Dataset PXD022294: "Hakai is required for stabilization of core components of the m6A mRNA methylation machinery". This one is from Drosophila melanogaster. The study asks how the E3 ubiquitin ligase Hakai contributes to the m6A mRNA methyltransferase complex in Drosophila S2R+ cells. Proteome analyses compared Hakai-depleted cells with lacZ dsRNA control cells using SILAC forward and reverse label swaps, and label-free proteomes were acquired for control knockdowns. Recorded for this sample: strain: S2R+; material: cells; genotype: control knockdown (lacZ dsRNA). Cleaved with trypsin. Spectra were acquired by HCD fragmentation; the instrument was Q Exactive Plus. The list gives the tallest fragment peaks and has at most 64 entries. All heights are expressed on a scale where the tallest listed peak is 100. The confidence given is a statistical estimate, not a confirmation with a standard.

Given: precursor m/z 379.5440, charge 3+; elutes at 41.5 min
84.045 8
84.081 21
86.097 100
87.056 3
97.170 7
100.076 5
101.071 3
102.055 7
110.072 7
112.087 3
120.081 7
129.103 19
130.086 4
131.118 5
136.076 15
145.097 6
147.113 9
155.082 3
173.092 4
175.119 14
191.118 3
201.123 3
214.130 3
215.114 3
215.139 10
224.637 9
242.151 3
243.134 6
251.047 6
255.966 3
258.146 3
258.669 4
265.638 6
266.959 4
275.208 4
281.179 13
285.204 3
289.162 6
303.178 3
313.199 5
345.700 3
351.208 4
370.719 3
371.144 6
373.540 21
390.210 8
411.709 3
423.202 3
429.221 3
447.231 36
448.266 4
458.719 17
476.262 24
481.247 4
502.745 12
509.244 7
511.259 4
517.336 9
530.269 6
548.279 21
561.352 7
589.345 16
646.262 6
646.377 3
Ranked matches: {"GRVYLTGTNR": "99%"}
Modifications: none
Formula: C48H81N17O15
Theoretical neutral mass: 1135.6098 Da
Precursor error: +0.3 ppm
Matched intensity: 55%
Backbone bonds with an ion: 8 of 9
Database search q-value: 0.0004
Order not fixed by the main ion series: G1-R2
Peak annotations: 175.119 [y1] | 289.162 [y2] | 390.210 [y3] | 447.231 [y4] | 548.279 [y5] | 214.130 [b2] | 313.199 [b3] | 476.262 [b4] | 589.345 [b5] | 345.700 [b6^2] | 429.221 [y4-18] | 215.114 [y4-18^2] | 530.269 [y5-18] | 265.638 [y5-18^2] | 285.204 [a3] | 448.266 [a4] | 561.352 [a5] | 373.540 [precursor-18^3] | 215.139 [internal-LT] | 86.097 [imm(L/I)] | 87.056 [imm(N)] | 112.087 [imm(R-17)] | 136.076 [imm(Y)]